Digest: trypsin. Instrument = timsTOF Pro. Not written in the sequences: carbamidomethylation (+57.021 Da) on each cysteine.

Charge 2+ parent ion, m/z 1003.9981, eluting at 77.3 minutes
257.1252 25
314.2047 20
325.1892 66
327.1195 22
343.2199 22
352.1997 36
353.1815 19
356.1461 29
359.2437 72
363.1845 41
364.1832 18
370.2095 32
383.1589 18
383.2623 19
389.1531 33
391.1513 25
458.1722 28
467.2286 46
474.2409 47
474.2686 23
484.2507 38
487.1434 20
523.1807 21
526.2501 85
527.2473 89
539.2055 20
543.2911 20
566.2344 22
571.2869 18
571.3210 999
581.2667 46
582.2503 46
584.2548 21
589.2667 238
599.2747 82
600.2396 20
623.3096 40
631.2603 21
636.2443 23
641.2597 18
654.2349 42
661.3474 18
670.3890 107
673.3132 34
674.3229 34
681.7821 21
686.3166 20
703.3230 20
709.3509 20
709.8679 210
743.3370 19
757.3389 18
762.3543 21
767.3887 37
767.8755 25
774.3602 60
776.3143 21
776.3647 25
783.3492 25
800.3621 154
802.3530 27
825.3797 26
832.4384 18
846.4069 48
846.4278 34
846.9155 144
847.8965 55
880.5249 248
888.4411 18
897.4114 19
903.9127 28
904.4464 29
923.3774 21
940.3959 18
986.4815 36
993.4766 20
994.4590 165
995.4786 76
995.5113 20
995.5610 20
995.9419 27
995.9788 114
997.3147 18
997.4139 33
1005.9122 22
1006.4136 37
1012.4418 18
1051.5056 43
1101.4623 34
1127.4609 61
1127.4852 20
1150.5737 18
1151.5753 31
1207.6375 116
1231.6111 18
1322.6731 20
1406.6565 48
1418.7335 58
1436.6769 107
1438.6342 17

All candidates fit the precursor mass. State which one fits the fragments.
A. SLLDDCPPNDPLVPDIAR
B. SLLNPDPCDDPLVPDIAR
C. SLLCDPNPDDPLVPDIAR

The answer is SLLCDPNPDDPLVPDIAR, option C. b and y ions that find a matching peak: 10 for A, 11 for B and 20 for C.

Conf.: very high, 99%
Matched peaks: 314.20 b3+; 359.24 y3+; 389.15 internal LCD; 474.24 b4+; 474.27 y4+; 571.32 y5+; 589.27 b5+; 661.35 y12++; 670.39 y6+; 686.32 b6+; 709.87 y13++; 767.39 y14++; 800.36 b7+; 880.52 y8+; 897.41 b8+; 995.48 parent-NH3++; 995.56 y9+; 1012.44 b9+; 1127.46 b10+; 1207.64 y11+; 1418.73 y13+; 1436.68 b13+